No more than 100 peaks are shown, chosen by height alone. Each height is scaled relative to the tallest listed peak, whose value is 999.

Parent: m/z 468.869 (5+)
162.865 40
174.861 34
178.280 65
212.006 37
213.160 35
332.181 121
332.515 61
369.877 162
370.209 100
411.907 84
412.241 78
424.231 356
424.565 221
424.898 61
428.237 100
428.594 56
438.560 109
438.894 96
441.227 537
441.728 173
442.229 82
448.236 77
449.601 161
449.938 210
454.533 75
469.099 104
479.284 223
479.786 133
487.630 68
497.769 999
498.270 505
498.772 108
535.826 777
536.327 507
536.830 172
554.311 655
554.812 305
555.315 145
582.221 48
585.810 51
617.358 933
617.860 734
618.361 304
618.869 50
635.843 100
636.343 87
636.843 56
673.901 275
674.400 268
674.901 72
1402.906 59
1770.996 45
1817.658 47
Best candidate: IRPVPHSGLIYIIGHPEGEKK [0.90]
Theoretical neutral mass: 2339.3114 Da | Intensity explained: 89% | Protein match: Serine protease FAM111A (Fam111a, Q9D2L9) | Protein positions: 458-478 | Organism: Mus musculus | Order taken from the database: I1-L9, G14-K21
Interpreted peaks:
- 332.18: y(9)+++
- 332.52: y(9)+++ iso1
- 369.88: y(10)+++
- 370.21: y(10)+++ iso1
- 411.91: b(11)+++
- 412.24: b(11)+++ iso1
- 424.23: y(11)+++
- 424.57: y(11)+++ iso1
- 424.90: y(11)+++ iso2
- 441.23: y(8)++
- 441.73: y(8)++ iso1
- 442.23: y(8)++ iso2
- 449.60: b(12)+++
- 449.94: b(12)+++ iso1
- 479.28: b(9)++
- 479.79: b(9)++ iso1
- 497.77: y(9)++
- 498.27: y(9)++ iso1
- 498.77: y(9)++ iso2
- 535.83: b(10)++
- 536.33: b(10)++ iso1
- 536.83: b(10)++ iso2
- 554.31: y(10)++
- 554.81: y(10)++ iso1
- 555.32: y(10)++ iso2
- 617.36: b(11)++
- 617.86: b(11)++ iso1
- 618.36: b(11)++ iso2
- 635.84: y(11)++
- 636.34: y(11)++ iso1
- 636.84: y(11)++ iso2
- 673.90: b(12)++
- 674.40: b(12)++ iso1
- 674.90: b(12)++ iso2

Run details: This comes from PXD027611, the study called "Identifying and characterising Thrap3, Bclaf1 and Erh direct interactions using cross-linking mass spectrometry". The sample was obtained from Mus musculus. Recorded for this sample: strain: mouse embryonic stem cells; material: nuclear extract; treatment: DSSO cross-linking; extract: anti-ARID1A immunoprecipitation, high-pH reversed-phase fractionated. Protease: trypsin. Fragmentation: CID; instrument: Orbitrap Fusion Lumos.